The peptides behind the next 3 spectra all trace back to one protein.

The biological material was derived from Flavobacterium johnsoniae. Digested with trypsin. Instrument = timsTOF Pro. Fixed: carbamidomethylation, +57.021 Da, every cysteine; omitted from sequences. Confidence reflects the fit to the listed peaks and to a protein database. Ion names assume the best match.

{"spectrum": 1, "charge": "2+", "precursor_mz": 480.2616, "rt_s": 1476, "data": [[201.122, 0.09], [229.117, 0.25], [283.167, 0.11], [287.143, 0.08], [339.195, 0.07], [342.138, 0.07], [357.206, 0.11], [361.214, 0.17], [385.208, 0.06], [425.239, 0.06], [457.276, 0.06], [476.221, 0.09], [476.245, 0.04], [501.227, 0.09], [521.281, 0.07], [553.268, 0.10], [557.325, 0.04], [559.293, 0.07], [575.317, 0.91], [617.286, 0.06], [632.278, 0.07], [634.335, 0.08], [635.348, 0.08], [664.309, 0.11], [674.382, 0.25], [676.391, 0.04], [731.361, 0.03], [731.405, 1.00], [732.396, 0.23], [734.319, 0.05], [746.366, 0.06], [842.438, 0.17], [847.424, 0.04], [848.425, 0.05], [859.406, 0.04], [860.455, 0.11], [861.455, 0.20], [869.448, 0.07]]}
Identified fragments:
ion	m/z
y3	361.214
y4	476.245
y5	575.317
y6	674.382
y7	731.405
y8	860.455
b2	229.117
b4	385.208
y7-H2O++	357.206
y8-H2O	842.438
a2	201.122
Peptide matches:
1) VEGVVDVSR | 99%

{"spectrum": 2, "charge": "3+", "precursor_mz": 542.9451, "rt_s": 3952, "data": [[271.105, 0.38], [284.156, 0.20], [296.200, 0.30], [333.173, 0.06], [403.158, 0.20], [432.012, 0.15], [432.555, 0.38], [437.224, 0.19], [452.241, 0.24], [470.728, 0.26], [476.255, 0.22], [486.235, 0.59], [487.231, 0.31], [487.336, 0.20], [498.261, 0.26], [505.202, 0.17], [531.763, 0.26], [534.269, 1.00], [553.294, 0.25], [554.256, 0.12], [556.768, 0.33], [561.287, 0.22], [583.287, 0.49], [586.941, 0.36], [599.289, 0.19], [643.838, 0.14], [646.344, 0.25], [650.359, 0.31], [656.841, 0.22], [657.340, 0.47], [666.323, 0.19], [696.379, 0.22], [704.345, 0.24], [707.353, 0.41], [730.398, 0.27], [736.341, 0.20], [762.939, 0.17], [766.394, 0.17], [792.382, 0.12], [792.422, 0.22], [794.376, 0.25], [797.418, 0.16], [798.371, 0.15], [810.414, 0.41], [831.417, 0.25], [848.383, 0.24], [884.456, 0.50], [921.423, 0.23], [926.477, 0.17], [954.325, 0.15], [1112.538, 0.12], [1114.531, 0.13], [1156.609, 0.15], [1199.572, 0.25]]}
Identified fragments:
ion	m/z
y4	553.294
y5	650.359
y6	797.418
y7	926.477
y8	1112.538
y8++	556.768
y9	1199.572
y10++	656.841
y11++	707.353
b5-NH3	498.261
Peptide matches:
1) NVTLSWEFPKDYK | 99%

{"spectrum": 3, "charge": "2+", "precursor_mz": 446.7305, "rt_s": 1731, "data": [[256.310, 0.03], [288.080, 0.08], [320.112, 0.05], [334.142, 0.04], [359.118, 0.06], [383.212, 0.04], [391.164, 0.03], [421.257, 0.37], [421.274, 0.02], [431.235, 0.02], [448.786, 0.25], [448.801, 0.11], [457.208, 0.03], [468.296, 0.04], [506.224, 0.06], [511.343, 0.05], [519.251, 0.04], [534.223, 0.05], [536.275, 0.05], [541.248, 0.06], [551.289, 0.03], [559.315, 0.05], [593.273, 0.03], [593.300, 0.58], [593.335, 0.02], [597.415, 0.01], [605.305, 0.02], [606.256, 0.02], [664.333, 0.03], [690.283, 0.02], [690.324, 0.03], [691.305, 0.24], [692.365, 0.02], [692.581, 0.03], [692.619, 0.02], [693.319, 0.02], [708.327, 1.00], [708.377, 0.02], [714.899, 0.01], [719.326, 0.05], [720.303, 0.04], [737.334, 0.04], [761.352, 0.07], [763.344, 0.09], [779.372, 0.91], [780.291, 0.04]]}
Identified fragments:
ion	m/z
y3	421.257
y4	536.275
y5	593.300
y6	708.327
y7	779.372
y4-NH3	519.251
y6-H2O	690.324
y6-NH3	691.305
y7-H2O	761.352
internal DGD	288.080
internal ADGD	359.118
Peptide matches:
1) IADGDFVR | 99%

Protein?
TonB-linked outer membrane protein, SusC/RagA family (SAMN05444388_11091, A0A1M5SQC9).

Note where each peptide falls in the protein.
VEGVVDVSR (250-258), IADGDFVR (1160-1167), NVTLSWEFPKDYK (1170-1182).

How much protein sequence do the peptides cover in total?
2% of the sequence (30 out of 1237 residues).